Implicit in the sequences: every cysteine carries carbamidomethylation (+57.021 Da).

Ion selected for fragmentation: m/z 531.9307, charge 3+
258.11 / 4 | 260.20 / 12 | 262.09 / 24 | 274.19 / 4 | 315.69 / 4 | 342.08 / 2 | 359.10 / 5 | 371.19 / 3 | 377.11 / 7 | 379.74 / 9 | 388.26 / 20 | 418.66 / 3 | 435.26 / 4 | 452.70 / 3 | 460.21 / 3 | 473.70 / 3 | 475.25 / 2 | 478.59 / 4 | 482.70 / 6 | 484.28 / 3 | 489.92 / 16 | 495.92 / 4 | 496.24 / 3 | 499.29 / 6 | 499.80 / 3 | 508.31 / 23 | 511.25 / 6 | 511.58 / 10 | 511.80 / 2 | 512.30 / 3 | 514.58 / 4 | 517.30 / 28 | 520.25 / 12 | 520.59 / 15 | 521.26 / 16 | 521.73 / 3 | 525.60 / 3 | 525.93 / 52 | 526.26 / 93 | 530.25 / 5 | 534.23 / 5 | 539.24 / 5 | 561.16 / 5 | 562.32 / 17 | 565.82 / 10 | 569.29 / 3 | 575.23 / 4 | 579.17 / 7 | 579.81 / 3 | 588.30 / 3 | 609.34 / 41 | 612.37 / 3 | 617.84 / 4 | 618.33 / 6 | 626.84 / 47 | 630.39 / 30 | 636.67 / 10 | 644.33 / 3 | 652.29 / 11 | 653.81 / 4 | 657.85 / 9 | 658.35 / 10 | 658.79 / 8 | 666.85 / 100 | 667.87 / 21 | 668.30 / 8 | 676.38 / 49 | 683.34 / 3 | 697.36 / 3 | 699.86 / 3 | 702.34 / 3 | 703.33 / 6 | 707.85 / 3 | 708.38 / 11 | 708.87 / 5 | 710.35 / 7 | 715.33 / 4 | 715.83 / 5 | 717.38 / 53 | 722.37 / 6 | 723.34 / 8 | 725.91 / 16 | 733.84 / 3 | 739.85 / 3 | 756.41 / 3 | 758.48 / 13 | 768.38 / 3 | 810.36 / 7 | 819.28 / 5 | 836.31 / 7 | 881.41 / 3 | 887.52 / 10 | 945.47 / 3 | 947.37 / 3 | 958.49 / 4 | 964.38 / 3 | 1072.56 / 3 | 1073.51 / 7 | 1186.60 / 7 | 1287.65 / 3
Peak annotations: 260.20: y2; 388.26: y4; 517.30: y5; 630.39: y6; 315.69: y6^2; 758.48: y7; 379.74: y7^2; 887.52: y8; 508.31: y9^2; 565.82: y10^2; 609.34: y11^2; 666.85: y12^2; 717.38: y13^2; 478.59: y13^3; 262.09: b2; 377.11: b3; 579.17: b5; 836.31: b7; 418.66: b7^2; 482.70: b8^2; 539.24: b9^2; 499.29: y5-H2O; 612.37: y6-H2O; 435.26: y8-H2O^2; 499.80: y9-NH3^2; 657.85: y12-H2O^2; 708.38: y13-H2O^2; 708.87: y13-NH3^2; 359.10: b3-H2O; 561.16: b5-H2O; 819.28: b7-NH3; 947.37: b8-NH3; 473.70: b8-H2O^2; 530.25: b9-H2O^2; 658.79: b12-H2O^2; 715.33: b13-H2O^2; 715.83: b13-NH3^2; 525.93: prec-H2O^3; 526.26: prec-NH3^3; 258.11: int. EGA; 460.21: int. SDKE; 658.35: y12-H2O^2 iso1
Interpretation: CTDSDKEKIEGAIK [99%]
Modified residues: only the fixed ones
Monoisotopic mass: 1592.7716 Da
Error: -0.8 ppm
Cleavages seen: 11 of 13
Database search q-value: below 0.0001
Source protein: Lipoprotein (MXAN_1468, Q1DC98)
Precursor neutral mass: 1592.770 Da
Order taken from the database: G11-A12, I13-K14

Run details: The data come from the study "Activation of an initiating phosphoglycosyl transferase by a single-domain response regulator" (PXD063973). This sample is of Myxococcus xanthus DK 1622 origin. The sample: strain: DK1622 background; material: cells. enzyme=trypsin. Run on Orbitrap Exploris 480, fragmented with HCD.